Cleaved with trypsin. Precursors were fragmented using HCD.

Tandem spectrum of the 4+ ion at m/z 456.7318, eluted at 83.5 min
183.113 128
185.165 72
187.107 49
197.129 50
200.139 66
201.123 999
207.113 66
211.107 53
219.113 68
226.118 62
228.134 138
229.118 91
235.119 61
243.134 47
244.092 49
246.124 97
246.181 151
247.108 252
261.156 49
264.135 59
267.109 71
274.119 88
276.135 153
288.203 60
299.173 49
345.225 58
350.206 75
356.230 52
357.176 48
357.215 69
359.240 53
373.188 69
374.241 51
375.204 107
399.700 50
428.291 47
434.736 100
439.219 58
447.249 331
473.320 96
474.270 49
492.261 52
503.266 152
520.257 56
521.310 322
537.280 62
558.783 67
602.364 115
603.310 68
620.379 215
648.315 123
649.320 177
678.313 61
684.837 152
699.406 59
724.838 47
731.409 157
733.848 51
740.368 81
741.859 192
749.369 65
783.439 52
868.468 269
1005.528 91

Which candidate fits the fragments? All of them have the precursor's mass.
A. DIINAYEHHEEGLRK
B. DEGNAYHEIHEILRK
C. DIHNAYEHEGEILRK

A (DIINAYEHHEEGLRK).

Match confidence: 99%
Peak annotations: 201.123 -> a2, 868.468 -> y7, 741.859 -> y12^2+, 649.320 -> y10^2+, 731.409 -> y6, 503.266 -> y8^2+, 684.837 -> y11^2+, 228.134 -> int IN, 602.364 -> y5, 434.736 -> y7^2+, 473.320 -> y4, 1005.528 -> y8, 229.118 -> b2, 267.109 -> int EH, 558.783 -> y9-H2O^2+, 200.139 -> y3-NH3^2+, 439.219 -> b4-NH3, 211.107 -> b2-H2O, 299.173 -> int INA